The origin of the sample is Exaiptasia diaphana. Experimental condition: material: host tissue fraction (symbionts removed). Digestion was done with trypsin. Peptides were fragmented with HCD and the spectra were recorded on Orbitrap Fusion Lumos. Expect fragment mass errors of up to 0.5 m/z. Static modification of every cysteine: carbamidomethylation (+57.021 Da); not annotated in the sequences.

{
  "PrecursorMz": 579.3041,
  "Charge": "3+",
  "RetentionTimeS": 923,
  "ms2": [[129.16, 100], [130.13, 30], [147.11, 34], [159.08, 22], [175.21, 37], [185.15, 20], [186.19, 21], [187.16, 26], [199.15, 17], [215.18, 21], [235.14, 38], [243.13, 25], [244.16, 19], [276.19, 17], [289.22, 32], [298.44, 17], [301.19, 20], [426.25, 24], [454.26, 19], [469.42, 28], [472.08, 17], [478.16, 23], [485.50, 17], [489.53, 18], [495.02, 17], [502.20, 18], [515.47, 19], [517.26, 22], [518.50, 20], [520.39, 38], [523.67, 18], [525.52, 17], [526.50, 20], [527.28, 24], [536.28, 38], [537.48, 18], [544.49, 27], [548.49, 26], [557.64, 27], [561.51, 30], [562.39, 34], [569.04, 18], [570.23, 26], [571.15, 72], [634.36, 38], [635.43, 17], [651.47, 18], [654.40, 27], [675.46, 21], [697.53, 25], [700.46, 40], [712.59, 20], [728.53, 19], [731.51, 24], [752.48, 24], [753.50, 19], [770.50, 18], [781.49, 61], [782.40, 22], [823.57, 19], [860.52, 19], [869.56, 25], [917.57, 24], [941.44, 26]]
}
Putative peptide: KELATANANATDFKNK
How sure: 0.99
Other possibilities: none in contention
Modified residues: none
Error: +0.2 ppm
Intensity explained: 20%
Backbone bonds with an ion: 8 of 15
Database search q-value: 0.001
Protein: Uncharacterized protein (A0A913WWE5)
Ions assigned:
y1-H2O 129.16
y1 147.11
y2-H2O 243.13
y8 2+ 469.42
y4 536.28
y10 2+ 561.51
y5 651.47
b7 728.53
y6 752.48
y7 823.57